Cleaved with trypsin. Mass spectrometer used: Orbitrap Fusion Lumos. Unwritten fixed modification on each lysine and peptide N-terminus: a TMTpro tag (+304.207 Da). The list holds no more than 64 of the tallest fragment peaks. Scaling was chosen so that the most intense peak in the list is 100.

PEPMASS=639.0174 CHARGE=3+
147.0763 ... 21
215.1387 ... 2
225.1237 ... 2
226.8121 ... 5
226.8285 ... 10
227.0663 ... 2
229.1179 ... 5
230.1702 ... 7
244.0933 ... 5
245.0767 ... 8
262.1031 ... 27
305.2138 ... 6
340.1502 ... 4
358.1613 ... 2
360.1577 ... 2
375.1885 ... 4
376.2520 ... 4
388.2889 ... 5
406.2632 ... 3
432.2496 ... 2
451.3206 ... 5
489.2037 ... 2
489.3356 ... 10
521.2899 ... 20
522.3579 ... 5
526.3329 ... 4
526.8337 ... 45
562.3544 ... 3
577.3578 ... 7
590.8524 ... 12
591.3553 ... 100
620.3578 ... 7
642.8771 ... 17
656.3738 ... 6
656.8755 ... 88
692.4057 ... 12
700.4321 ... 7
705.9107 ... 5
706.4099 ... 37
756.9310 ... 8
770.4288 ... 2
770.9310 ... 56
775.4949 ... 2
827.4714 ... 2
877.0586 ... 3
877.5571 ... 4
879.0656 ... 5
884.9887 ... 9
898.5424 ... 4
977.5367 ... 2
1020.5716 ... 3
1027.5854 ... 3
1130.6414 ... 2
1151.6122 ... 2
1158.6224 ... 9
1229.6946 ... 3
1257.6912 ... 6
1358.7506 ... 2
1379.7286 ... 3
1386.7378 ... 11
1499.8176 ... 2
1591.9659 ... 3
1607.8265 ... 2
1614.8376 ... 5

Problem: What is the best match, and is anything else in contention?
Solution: {"TDVKEMVELDQ": 0.99}

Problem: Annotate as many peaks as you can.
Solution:
y1	147.0763
y2	262.1031
y3	375.1885
b1	406.2632
b2	521.2899
b3	620.3578
b4++	526.8337
b5++	591.3553
b6++	656.8755
b7++	706.4099
b8++	770.9310
b9++	827.4714
b10++	884.9887
y2-H2O	244.0933
y2-NH3	245.0767
y3-NH3	358.1613
int. VE	229.1179
int. EMV	360.1577
int. EMVE	489.2037
int. KE	562.3544
whole tag	305.2138

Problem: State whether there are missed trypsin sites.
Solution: 1, on the C-terminal side of K4.

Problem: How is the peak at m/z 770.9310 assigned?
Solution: m/z 770.9310 = b8++; the first 8 residues (TDVKEMVE), charge 2+.

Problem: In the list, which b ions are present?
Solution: b1, b2, b3, b4, b5, b6, b7, b8, b9 and b10.

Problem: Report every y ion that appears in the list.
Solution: y1, y2 and y3.